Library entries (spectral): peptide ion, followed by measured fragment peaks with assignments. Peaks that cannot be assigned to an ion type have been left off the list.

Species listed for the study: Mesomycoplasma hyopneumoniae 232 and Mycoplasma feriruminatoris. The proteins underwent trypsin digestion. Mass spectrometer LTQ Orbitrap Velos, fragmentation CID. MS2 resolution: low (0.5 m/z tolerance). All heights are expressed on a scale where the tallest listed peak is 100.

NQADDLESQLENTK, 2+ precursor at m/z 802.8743
243.07;11 [b2], 297.15;5 [b3-NH3], 314.13;9 [b3], 362.23;19 [y3], 411.15;6 [b4-H2O],
412.23;8 [b4-NH3], 429.13;13 [b4], 473.32;13 [y4-H2O], 491.27;27 [y4], 492.30;8 [y4 isotope],
526.21;6 [b5-H2O], 527.27;7 [b5-NH3], 544.19;15 [b5], 604.34;40 [y5], 605.21;11 [y5 isotope],
639.42;7 [b6-H2O], 640.40;12 [b6-NH3], 657.37;15 [b6], 715.40;7 [y6-NH3], 732.47;18 [y6],
733.49;8 [y6 isotope], 746.07;9 [y13++], 769.30;31 [b7-NH3], 770.29;6 [b7-NH3 isotope], 819.45;100 [y7],
820.40;36 [y7 isotope], 873.48;6 [b8], 930.43;16 [y8-H2O], 948.47;100 [y8], 949.49;31 [y8 isotope],
983.44;5 [b9-H2O], 984.43;6 [b9-NH3], 1001.42;9 [b9], 1061.54;34 [y9], 1062.55;15 [y9 isotope],
1097.53;10 [b10-NH3], 1114.53;17 [b10], 1115.56;7 [b10 isotope], 1176.57;29 [y10], 1177.60;12 [y10 isotope],
1243.59;19 [b11], 1244.49;13 [b11 isotope], 1274.71;7 [y11-NH3], 1291.60;45 [y11], 1292.62;21 [y11 isotope],
1357.58;8 [b12], 1358.64;5 [b12 isotope], 1362.70;73 [y12], 1363.72;33 [y12 isotope]
Confidence: secure

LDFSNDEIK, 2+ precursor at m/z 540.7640
201.20;8 [a2], 229.06;26 [b2], 260.26;6 [y2], 371.36;2 [y3-H2O], 376.26;5 [b3],
389.29;3 [y3], 426.86;35 [y7++], 445.29;6 [b4-H2O], 463.40;3 [b4], 484.24;3 [y8++],
504.34;8 [y4], 618.39;26 [y5], 619.39;5 [y5 isotope], 688.46;5 [y6-NH3], 692.38;2 [b6],
705.39;50 [y6], 706.38;13 [y6 isotope], 803.45;2 [b7-H2O], 821.33;3 [b7], 834.48;4 [y7-H2O],
852.47;100 [y7], 853.47;32 [y7 isotope], 934.45;4 [b8], 935.45;2 [b8 isotope], 949.45;3 [y8-H2O],
967.52;18 [y8], 968.53;7 [y8 isotope]
Confidence: secure